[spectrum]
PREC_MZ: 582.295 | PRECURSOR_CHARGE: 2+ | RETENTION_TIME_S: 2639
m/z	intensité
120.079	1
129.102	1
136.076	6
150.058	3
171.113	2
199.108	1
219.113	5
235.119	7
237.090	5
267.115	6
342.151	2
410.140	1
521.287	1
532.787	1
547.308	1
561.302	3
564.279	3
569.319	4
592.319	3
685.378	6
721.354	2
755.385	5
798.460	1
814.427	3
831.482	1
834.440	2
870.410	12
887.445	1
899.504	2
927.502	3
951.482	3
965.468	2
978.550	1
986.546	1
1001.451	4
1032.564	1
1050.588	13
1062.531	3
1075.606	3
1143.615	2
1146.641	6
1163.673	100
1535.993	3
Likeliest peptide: TPMLKEGGISM
Confidence in the match: highly likely
Formula: C49H86N12O16S2 | Calculated monoisotopic mass: 1162.5726 Da | Bond coverage: 6 of 10 | Source protein: Eukaryotic translation initiation factor 4 gamma 3 (EIF4G3, O43432) | Location: 1325-1335 | Taxon: Homo sapiens | Measured neutral mass: 1162.575 Da | Order not fixed by the main ion series: K5-I9
Interpreted peaks: y1 at 150.058, a2 at 171.113, b2 at 199.108, y2 at 237.090, y7 at 721.354, y8 at 834.440, a9 at 899.504, b9 at 927.502, y9 at 965.468, y10 at 1062.531

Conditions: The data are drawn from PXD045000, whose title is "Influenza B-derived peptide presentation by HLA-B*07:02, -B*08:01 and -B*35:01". The origin of the sample is Homo sapiens. Sample conditions: strain: C1R.B*07:02; material: B-lymphoblastoid cells; genotype: transfected with HLA-B*07:02; treatment: uninfected; extract: HLA class I peptides immunopurified with W6/32 antibody; fraction: pool 7. Was there a digestion step? No, the peptides were measured without protease treatment. Acquired on Q Exactive.